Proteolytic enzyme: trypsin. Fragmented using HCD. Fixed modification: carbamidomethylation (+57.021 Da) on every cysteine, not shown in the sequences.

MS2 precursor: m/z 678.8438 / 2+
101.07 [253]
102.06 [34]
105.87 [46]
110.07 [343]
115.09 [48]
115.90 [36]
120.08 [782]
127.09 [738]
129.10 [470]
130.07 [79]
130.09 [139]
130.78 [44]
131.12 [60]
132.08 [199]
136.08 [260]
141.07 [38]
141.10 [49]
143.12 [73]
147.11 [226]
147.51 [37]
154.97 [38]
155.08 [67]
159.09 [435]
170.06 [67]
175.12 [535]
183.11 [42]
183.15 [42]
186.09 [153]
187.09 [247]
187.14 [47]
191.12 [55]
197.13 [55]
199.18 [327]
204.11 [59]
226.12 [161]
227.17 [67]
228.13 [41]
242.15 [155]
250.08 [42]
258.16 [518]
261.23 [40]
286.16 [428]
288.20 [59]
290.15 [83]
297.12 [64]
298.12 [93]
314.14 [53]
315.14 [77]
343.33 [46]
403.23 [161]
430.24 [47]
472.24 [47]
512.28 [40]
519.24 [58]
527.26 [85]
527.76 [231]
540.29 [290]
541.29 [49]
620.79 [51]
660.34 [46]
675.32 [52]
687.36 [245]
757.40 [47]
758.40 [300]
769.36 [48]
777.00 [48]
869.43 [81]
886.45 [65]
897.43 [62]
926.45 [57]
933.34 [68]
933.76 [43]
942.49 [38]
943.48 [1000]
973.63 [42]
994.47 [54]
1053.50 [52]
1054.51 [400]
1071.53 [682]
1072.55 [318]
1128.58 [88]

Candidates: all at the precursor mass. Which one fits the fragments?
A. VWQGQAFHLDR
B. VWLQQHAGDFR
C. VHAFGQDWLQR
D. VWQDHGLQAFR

Which one? A, VWQGQAFHLDR. Number of matched b and y ions: 11 for A, 3 for B, 3 for C and 5 for D.

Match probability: 99%
Fragment annotation: 101.07 (imm. Q), 110.07 (imm. H), 120.08 (imm. F), 159.09 (imm. W), 175.12 (y1), 186.09 (int QG), 258.16 (a2), 286.16 (b2), 290.15 (y2), 314.14 (int QGQ), 315.14 (int WQ), 403.23 (y3), 472.24 (y8++), 527.26 (y9-H2O++), 527.76 (y9-NH3++), 540.29 (y4), 620.79 (y10-NH3++), 687.36 (y5), 758.40 (y6), 869.43 (y7-NH3), 886.45 (y7), 926.45 (y8-NH3), 943.48 (y8), 1054.51 (y9-NH3), 1071.53 (y9)